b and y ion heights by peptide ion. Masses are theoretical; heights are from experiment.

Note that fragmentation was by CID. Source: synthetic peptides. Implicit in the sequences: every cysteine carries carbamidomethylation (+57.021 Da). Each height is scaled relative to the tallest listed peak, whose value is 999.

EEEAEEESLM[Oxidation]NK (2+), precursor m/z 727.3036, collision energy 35
259.092 74 b2
261.156 125 y2
388.135 120 b3
408.191 522 y3
433.700 2 y7^2
459.172 76 b4
498.221 3 y8^2
521.275 250 y4
533.740 70 y9^2
588.215 208 b5
598.261 177 y10^2
608.307 999 y5
662.782 27 y11^2
737.350 722 y6
846.300 305 b7
866.392 977 y7
933.332 105 b8
995.435 584 y8
1046.416 115 b9
1066.472 368 y9
1193.451 128 b10
1195.515 199 y10
1307.494 68 b11

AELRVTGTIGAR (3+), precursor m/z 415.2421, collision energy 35
152.092 3 y3^2
175.119 40 y1
201.087 481 b2
208.634 90 y4^2
235.640 13 b4^2
246.156 52 y2
259.158 44 y5^2
285.174 44 b5^2
287.669 52 y6^2
303.178 999 y3
314.171 43 b3
335.698 291 b6^2
338.193 22 y7^2
364.208 51 b7^2
387.727 22 y8^2
416.262 5 y4
465.778 121 y9^2
470.272 57 b4
471.274 369 b9^2
499.785 35 b10^2
517.309 66 y5
522.320 939 y10^2
535.304 10 b11^2
569.341 80 b5
574.331 157 y6
586.841 225 y11^2
670.388 77 b6
675.378 16 y7
727.410 41 b7
774.447 3 y8
828.457 119 b8
941.541 1 b9

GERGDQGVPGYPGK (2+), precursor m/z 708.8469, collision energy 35
204.134 12 y2
301.187 409 y3
343.172 14 b3
359.200 1 y7^2
400.188 2 b8^2
400.194 2 b4
464.250 35 y4
477.225 1 b10^2
509.254 7 y10^2
515.221 220 b5
521.272 17 y5
537.764 3 y11^2
558.757 23 b11^2
607.283 13 b12^2
615.815 78 y12^2
618.325 849 y6
635.794 9 b13^2
643.279 30 b6
680.336 10 y13^2
700.301 147 b7
717.393 6 y7
774.414 23 y8
799.369 999 b8
896.422 23 b9
902.473 85 y9
953.444 51 b10
1017.500 5 y10
1074.521 15 y11
1116.507 720 b11
1213.560 3 b12
1230.623 1 y12
1270.581 27 b13

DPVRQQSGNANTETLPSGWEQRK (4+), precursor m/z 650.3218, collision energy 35
187.443 13 y4^3
213.087 36 b2
216.140 27 y3^2
249.470 33 y5^3
297.487 10 y7^3
298.661 26 b5^2
303.214 12 y2
312.155 78 b3
362.690 103 b6^2
367.533 22 y9^3
373.701 24 y5^2
401.216 20 y10^3
402.212 14 y6^2
406.206 187 b7^2
431.272 23 y3
434.717 151 b8^2
444.230 17 y11^3
445.728 34 y7^2
468.257 64 b4
477.912 31 y12^3
491.739 250 b9^2
494.254 140 y8^2
527.257 537 b10^2
550.796 134 y9^2
560.315 56 y4
577.620 133 y15^3
584.279 230 b11^2
596.315 174 b5
596.627 174 y16^3
601.320 310 y10^2
634.803 363 b12^2
665.841 442 y11^2
668.324 68 y18^3
699.324 351 b13^2
716.365 721 y12^2
724.374 219 b6
749.848 67 b14^2
763.044 341 y20^3
773.386 999 y13^2
803.416 268 y6
806.390 38 b15^2
808.905 320 y14^2
811.406 136 b7
818.058 175 b22^3
828.418 77 y22^3
854.916 55 b16^2
865.926 332 y15^2
868.427 126 b8
890.448 38 y7
894.437 319 y16^2
898.432 34 b17^2
937.953 164 y17^2
982.470 65 b9
987.501 59 y8
1001.982 16 y18^2
1053.507 53 b10
1066.012 5 y19^2
1084.504 5 b20^2
1100.585 7 y9
1167.550 10 b11
1201.632 7 y10
1242.123 2 y22^2
1431.723 4 y12

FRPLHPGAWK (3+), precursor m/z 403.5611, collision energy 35
147.113 22 y1
167.100 1 y2^2
201.118 14 b3^2
202.618 5 y3^2
231.129 3 y4^2
279.655 999 y5^2
304.177 47 b2
326.190 473 b5^2
333.192 26 y2
348.185 23 y6^2
403.227 1 b7^2
404.727 1 y7^2
438.746 91 b8^2
453.253 27 y8^2
461.251 120 y4
514.314 74 b4
531.785 76 b9^2
558.303 436 y5
651.373 444 b5
695.362 3 y6
805.447 1 b7
876.484 4 b8

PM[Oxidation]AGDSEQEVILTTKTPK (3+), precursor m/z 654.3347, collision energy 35
237.158 2 y4^2
244.166 106 y2
245.095 116 b2
287.682 8 y5^2
316.133 49 b3
338.205 16 y6^2
345.213 239 y3
373.154 20 b4
394.747 81 y7^2
451.289 93 y8^2
473.308 60 y4
488.181 221 b5
500.824 109 y9^2
565.345 68 y10^2
574.356 173 y5
575.213 105 b6
629.374 87 y11^2
675.404 532 y6
693.896 41 y12^2
704.256 197 b7
737.412 354 y13^2
788.488 712 y7
794.925 73 y14^2
808.895 43 b15^2
823.436 355 y15^2
832.314 109 b8
858.954 999 y16^2
859.419 903 b16^2
901.572 553 y8
907.946 28 b17^2
932.472 311 y17^2
961.357 567 b9
1000.640 131 y9
1060.425 417 b10
1129.683 53 y10
1173.509 190 b11
1257.741 19 y11
1286.593 63 b12
1387.641 35 b13
1473.816 30 y13
1488.689 20 b14

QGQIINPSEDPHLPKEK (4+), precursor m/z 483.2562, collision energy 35
147.113 1 y1
186.087 4 b2
251.154 1 y6^3
251.155 1 y4^2
276.155 2 y2
283.504 1 y7^3
307.697 2 y5^2
314.146 24 b3
364.861 7 y9^3
376.227 9 y6^2
404.250 3 y3
424.753 999 y7^2
426.223 254 y11^3
427.230 305 b4
464.237 246 y12^3
501.303 7 y4
501.932 45 y13^3
539.626 16 y14^3
540.314 133 b5
546.788 67 y9^2
582.312 4 y15^3
590.304 39 y10^2
595.304 24 b16^3
601.320 7 y16^3
614.387 6 y5
638.830 835 y11^2
654.357 112 b6
695.852 431 y12^2
751.410 3 b7
751.446 3 y6
752.394 7 y13^2
763.884 1 b14^2
808.936 2 y14^2
838.442 4 b8
848.499 6 y7
872.965 1 y15^2
963.526 1 y8

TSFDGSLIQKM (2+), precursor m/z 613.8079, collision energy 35
189.087 118 b2
278.153 607 y2
316.694 4 y5^2
336.155 40 b3
360.210 20 y6^2
406.212 509 y3
446.234 20 y8^2
451.182 299 b4
508.204 57 b5
519.296 999 y4
519.768 999 y9^2
539.282 249 b10^2
563.284 131 y10^2
595.236 260 b6
632.380 168 y5
708.320 205 b7
719.412 105 y6
776.433 518 y7
821.404 403 b8
891.460 464 y8
949.463 801 b9
1038.529 560 y9
1077.557 152 b10
1125.561 21 y10

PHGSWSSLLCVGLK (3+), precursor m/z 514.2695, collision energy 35
147.113 8 y1
159.113 8 y3^2
190.090 2 b4^2
235.119 18 b2
260.197 112 y2
283.130 19 b5^2
288.662 58 y5^2
292.140 3 b3
317.218 144 y3
326.646 54 b6^2
345.204 243 y6^2
370.162 85 b7^2
379.172 35 b4
401.746 244 y7^2
416.287 121 y4
426.704 460 b8^2
445.262 159 y8^2
483.246 854 b9^2
563.261 124 b10^2
565.252 36 b5
576.317 748 y5
581.818 7 y10^2
612.795 226 b11^2
625.334 94 y11^2
641.306 372 b12^2
652.284 125 b6
689.401 999 y6
697.848 518 b13^2
722.374 85 y13^2
739.316 165 b7
802.486 109 y7
852.400 190 b8
889.518 45 y8
965.484 11 b9
976.550 2 y9

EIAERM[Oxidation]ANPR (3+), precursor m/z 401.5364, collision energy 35
136.589 4 y2^2
175.119 7 y1
193.611 16 y3^2
229.130 25 y4^2
243.134 20 b2
272.172 288 y2
300.161 2 b5^2
302.647 33 y5^2
314.171 1 b3
373.679 4 b6^2
380.698 999 y6^2
386.215 323 y3
409.197 5 b7^2
443.214 45 b4
445.219 557 y7^2
457.252 547 y4
466.219 2 b8^2
480.738 716 y8^2
537.280 3 y9^2
599.315 2 b5
604.287 20 y5
746.350 1 b6

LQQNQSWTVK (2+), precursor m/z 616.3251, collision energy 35
242.150 251 b2
246.181 44 y2
310.674 1 y5^2
347.229 181 y3
370.208 79 b3
431.725 2 y7^2
484.251 43 b4
495.754 137 y8^2
533.308 128 y4
559.783 162 y9^2
620.340 21 y5
699.342 39 b6
748.399 109 y6
862.442 340 y7
885.421 58 b7
986.469 26 b8
990.500 999 y8
1085.537 72 b9
1118.559 3 y9